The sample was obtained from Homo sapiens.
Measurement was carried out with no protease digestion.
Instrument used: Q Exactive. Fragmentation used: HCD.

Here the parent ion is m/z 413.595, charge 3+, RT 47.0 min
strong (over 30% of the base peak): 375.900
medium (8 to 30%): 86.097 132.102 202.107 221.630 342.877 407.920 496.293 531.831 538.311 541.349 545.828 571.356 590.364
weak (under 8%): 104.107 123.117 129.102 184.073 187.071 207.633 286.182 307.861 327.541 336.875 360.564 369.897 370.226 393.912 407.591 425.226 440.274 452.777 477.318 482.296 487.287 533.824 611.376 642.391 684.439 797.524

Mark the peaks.
132.102 = y1 | 571.356 = y5 | 286.182 = y5²⁺ | 684.439 = y6 | 797.524 = y7 | 477.318 = y8²⁺ | 221.630 = b3²⁺ | 425.226 = b3-NH3 | 538.311 = b4-NH3 | 452.777 = b7-NH3²⁺ | 496.293 = b8-NH3²⁺ | 545.828 = b9-NH3²⁺ | 407.591 = precursor-H2O³⁺ | 407.920 = precursor-NH3³⁺ | 86.097 = imm L/I

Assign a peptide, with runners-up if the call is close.
RERIIPRSVL - 99%

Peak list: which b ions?
b3.

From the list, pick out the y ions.
y1, y5, y6, y7 and y8.

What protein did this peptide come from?
Nucleosome assembly protein 1-like 1 (NAP1L1, P55209), residues 331 to 340.